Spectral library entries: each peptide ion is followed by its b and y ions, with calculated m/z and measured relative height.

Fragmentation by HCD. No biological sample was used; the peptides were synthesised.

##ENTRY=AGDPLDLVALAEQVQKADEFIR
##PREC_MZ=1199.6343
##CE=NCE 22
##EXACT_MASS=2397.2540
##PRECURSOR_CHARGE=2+
No.;mass/charge;RelativeIntensity;annotation
1;175.12;4;y1
2;288.20;5;y2
3;564.31;20;y4
4;569.26;4;b6
5;750.38;4;y6
6;781.41;13;b8
7;852.45;11;b9
8;878.47;7;y7
9;915.51;21;y16(2+)
10;965.53;16;b10
11;1036.57;5;b11
12;1078.09;100;y19(2+)
13;1105.60;6;y9
14;1233.66;10;y10
15;1362.70;8;y11
16;1433.74;13;y12
17;1546.82;7;y13
18;1617.86;11;y14

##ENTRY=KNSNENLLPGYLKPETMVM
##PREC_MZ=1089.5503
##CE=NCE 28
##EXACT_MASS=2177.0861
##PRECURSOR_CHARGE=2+
No.;mass/charge;RelativeIntensity;annotation
1;243.15;3;b2
2;249.13;1;y2
3;330.18;2;b3
4;444.22;1;b4
5;573.26;5;b5
6;687.31;5;b6
7;707.31;36;y6
8;800.39;18;b7
9;835.41;15;y7
10;849.45;6;b15(2+)
11;899.97;4;b16(2+)
12;913.47;100;b8
13;948.49;5;y8
14;965.49;12;b17(2+)
15;1010.53;4;b9
16;1015.02;27;b18(2+)
17;1025.50;3;y18(2+)
18;1067.55;4;b10
19;1111.55;2;y9
20;1168.57;3;y10
21;1230.61;8;b11
22;1265.63;82;y11
23;1343.70;13;b12
24;1378.71;12;y12
25;1471.79;16;b13
26;1491.79;2;y13
27;1605.84;3;y14

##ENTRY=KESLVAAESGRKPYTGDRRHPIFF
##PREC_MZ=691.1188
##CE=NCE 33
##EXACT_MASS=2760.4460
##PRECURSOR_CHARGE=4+
No.;mass/charge;RelativeIntensity;annotation
1;166.09;8;y1
2;173.09;4;b3(2+)
3;258.14;12;b2
4;313.15;11;y2
5;345.18;5;b3
6;458.26;4;b4
7;486.78;60;y7(2+)
8;523.29;4;y4
9;544.29;1;y8(2+)
10;557.33;3;b5
11;564.80;2;b11(2+)
12;572.80;2;y9(2+)
13;597.33;1;y14(3+)
14;616.33;1;y15(3+)
15;628.37;1;b6
16;645.34;19;y16(3+)
17;660.35;4;y5
18;688.36;2;y17(3+)
19;701.37;1;b19(3+)
20;712.04;9;y18(3+)
21;735.72;32;y19(3+)
22;753.39;4;y12(2+)
23;768.74;36;y20(3+)
24;806.43;19;y21(3+)
25;816.45;1;y6
26;817.43;4;y13(2+)
27;835.44;100;y22(3+)
28;878.46;83;y23(3+)
29;895.46;4;b17(2+)
30;915.48;4;b9
31;973.51;1;b18(2+)
32;1103.07;2;y19(2+)
33;1144.60;4;y9

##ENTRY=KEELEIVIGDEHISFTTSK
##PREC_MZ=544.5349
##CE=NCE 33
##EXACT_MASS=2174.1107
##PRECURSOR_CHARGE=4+
No.;mass/charge;RelativeIntensity;annotation
1;147.11;28;y1
2;234.14;22;y2
3;258.14;12;b2
4;335.19;14;y3
5;387.19;11;b3
6;436.24;13;y4
7;460.75;16;y8(2+)
8;500.27;17;b4
9;525.27;13;y9(2+)
10;582.78;5;y10(2+)
11;583.31;16;y5
12;611.29;100;y11(2+)
13;629.31;60;b5
14;667.83;92;y12(2+)
15;670.34;45;y6
16;717.37;19;y13(2+)
17;742.40;69;b6
18;783.42;26;y7
19;841.47;27;b7
20;920.48;13;y8
21;1221.57;4;y11

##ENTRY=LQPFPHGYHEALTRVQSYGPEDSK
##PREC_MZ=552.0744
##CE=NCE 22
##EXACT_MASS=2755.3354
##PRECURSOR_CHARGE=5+
No.;mass/charge;RelativeIntensity;annotation
1;147.11;2;y1
2;234.14;19;y2
3;242.15;100;b2
4;288.14;3;y5(2+)
5;426.54;2;b11(3+)
6;478.21;2;y4
7;486.27;1;b4
8;539.27;3;b9(2+)
9;575.27;4;y5
10;606.30;2;y16(3+)
11;625.66;2;b16(3+)
12;632.29;5;y6
13;633.31;4;y11(2+)
14;660.65;3;y17(3+)
15;679.66;6;y18(3+)
16;683.83;4;y12(2+)
17;725.35;3;y19(3+)
18;728.03;5;b19(3+)
19;740.38;8;y13(2+)
20;757.70;67;y20(3+)
21;775.89;5;y14(2+)
22;806.72;4;y21(3+)
23;840.42;4;y15(2+)

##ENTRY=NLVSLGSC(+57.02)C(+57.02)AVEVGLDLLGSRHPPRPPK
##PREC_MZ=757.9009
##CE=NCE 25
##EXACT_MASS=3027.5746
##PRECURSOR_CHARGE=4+
No.;mass/charge;RelativeIntensity;annotation
1;147.11;4;y1
2;228.13;73;b2
3;244.17;6;y2
4;327.20;62;b3
5;414.23;12;b4
6;564.82;7;y10(2+)
7;677.91;11;y12(2+)
8;786.74;22;y21(3+)
9;791.96;9;y14(2+)
10;812.41;8;b23(3+)
11;815.75;28;y22(3+)
12;820.47;69;y15(2+)
13;831.40;5;b8
14;834.76;71;y23(3+)
15;844.76;27;b24(3+)
16;870.01;35;y16(2+)
17;872.46;43;y24(3+)
18;901.47;100;y25(3+)
19;929.15;15;b26(3+)
20;934.53;96;y17(2+)
21;984.06;32;y18(2+)
22;984.59;33;y8
23;1019.58;18;y19(2+)
24;1099.60;22;y20(2+)
25;1179.61;7;y21(2+)
26;1223.13;6;y22(2+)
27;1251.64;18;y23(2+)

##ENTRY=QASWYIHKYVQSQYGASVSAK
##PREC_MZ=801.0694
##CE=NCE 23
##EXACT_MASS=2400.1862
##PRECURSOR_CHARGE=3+
No.;mass/charge;RelativeIntensity;annotation
1;147.11;19;y1
2;200.10;59;b2
3;305.18;24;y3
4;619.34;62;y7
5;638.83;16;b10(2+)
6;702.86;17;b11(2+)
7;758.39;49;y14(2+)
8;782.40;100;y8
9;810.40;18;b13(2+)
10;826.92;73;y15(2+)
11;883.47;56;y16(2+)
12;891.93;17;b14(2+)
13;965.00;23;y17(2+)
14;997.49;65;y10
15;1101.55;70;y19(2+)
16;1125.55;47;y11

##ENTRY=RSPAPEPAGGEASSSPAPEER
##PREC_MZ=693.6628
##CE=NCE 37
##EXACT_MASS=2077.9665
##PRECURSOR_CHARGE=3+
No.;mass/charge;RelativeIntensity;annotation
1;175.12;18;y1
2;244.14;6;b2
3;255.15;4;b5(2+)
4;265.63;7;y4(2+)
5;304.16;21;y2
6;319.67;3;b6(2+)
7;349.68;12;y6(2+)
8;368.19;7;b7(2+)
9;403.71;3;b8(2+)
10;412.23;34;b4
11;432.22;5;b9(2+)
12;433.20;2;y3
13;460.73;8;b10(2+)
14;509.28;2;b5
15;525.25;7;b11(2+)
16;530.26;43;y4
17;560.77;4;b12(2+)
18;601.29;15;y5
19;638.33;96;b6
20;698.35;100;y6
21;721.33;2;y15(2+)
22;785.38;31;y7
23;806.42;23;b8
24;863.44;17;b9
25;872.41;33;y8
26;920.46;21;b10
27;959.44;38;y9
28;1030.48;16;y10
29;1049.50;23;b11
30;1120.54;6;b12
31;1207.57;3;b13
32;1216.54;3;y12
33;1273.57;8;y13
34;1344.60;3;y14
35;1381.63;3;b15

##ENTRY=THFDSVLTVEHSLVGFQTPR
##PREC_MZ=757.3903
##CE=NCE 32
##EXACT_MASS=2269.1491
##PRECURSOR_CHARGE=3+
No.;mass/charge;RelativeIntensity;annotation
1;175.12;10;y1
2;239.11;100;b2
3;272.17;7;y2
4;373.22;7;y3
5;386.18;22;b3
6;501.21;6;b4
7;501.28;6;y4
8;571.31;18;y10(2+)
9;588.24;3;b5
10;633.81;4;b11(2+)
11;648.35;7;y5
12;677.33;10;b12(2+)
13;685.36;2;y12(2+)
14;687.31;13;b6
15;705.37;55;y6
16;735.89;10;y13(2+)
17;783.40;7;b14(2+)
18;792.43;13;y14(2+)
19;800.39;10;b7
20;804.44;41;y7
21;885.48;11;y16(2+)
22;901.44;8;b8
23;917.52;33;y8
24;942.99;15;y17(2+)
25;1004.55;62;y9
26;1016.53;45;y18(2+)
27;1129.55;9;b10
28;1141.61;34;y10
29;1270.65;30;y11
30;1369.72;13;y12
31;1470.77;15;y13
32;1583.85;6;y14

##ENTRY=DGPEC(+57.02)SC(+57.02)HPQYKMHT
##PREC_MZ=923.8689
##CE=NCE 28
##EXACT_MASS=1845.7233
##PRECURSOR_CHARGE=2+
No.;mass/charge;RelativeIntensity;annotation
1;257.12;37;y2
2;270.11;2;b3
3;388.16;13;y3
4;399.15;5;b4
5;516.26;13;y4
6;559.18;5;b5
7;679.32;9;y5
8;724.80;16;y11(2+)
9;730.29;2;b12(2+)
10;795.81;6;b13(2+)
11;837.84;24;y13(2+)
12;864.34;72;b14(2+)
13;866.36;100;y14(2+)
14;904.43;50;y7
15;943.30;40;b8
16;1041.49;7;y8
17;1168.41;8;b10
18;1201.52;3;y9
19;1288.56;7;y10
20;1331.48;5;b11
21;1459.57;6;b12

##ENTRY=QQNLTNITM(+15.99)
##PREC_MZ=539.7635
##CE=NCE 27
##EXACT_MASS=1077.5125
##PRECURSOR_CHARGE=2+
No.;mass/charge;RelativeIntensity;annotation
1;166.05;100;y1
2;257.12;4;b2
3;267.10;63;y2
4;371.17;4;b3
5;380.18;4;y3
6;484.25;3;b4
7;585.30;5;b5
8;595.28;3;y5
9;699.34;13;b6
10;812.43;10;b7
11;913.47;13;b8